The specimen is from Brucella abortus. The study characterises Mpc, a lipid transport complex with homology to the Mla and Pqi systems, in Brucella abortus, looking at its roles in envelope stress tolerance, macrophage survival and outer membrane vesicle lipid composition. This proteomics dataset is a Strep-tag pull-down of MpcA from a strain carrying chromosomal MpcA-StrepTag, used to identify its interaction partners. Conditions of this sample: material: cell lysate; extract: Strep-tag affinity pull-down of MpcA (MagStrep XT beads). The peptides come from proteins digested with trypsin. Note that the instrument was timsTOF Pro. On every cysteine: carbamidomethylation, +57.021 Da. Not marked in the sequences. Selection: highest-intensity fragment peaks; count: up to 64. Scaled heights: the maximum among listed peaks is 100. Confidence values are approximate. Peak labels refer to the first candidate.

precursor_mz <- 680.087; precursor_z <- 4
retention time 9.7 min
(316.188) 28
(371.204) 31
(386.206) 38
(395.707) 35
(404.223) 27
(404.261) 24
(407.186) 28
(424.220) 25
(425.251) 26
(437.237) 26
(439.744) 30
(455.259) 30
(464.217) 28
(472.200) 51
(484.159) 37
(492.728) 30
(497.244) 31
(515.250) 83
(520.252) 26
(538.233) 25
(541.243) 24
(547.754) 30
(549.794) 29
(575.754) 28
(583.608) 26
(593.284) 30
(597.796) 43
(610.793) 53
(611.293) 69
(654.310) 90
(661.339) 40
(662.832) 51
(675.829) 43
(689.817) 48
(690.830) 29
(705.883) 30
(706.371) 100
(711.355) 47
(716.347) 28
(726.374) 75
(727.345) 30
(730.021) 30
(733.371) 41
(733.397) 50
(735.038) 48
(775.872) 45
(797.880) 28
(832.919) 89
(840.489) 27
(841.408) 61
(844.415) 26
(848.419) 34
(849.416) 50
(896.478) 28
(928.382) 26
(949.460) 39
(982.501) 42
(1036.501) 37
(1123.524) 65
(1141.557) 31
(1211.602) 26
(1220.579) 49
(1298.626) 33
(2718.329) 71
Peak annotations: 733.40 -> y6, 848.42 -> y7, 949.46 -> y8, 1036.50 -> y9, 1123.52 -> y10, 1220.58 -> y11, 610.79 -> y11^2+, 654.31 -> y12^2+, 689.82 -> y13^2+, 775.87 -> y15^2+, 583.61 -> y17^3+, 735.04 -> y22^3+, 386.21 -> b4, 515.25 -> b5, 841.41 -> b9, 716.35 -> y6-NH3, 497.24 -> b5-H2O, 661.34 -> b14-H2O^2+, 832.92 -> b18-NH3^2+, 675.83 -> precursor-NH3^4+, 611.29 -> y11^2+ iso1
Peptide matches:
#1 AKADEPGATKPTATASPSSTDTNNKEK, 0.99
Elemental formula: C111H185N33O46
Monoisotopic mass: 2716.3151 Da
Explained intensity: 41%
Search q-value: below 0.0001
Species: Brucella abortus
Residues the ladder does not order: A1-D4, P6-T9, P11-T12, A13-T14, T22-K27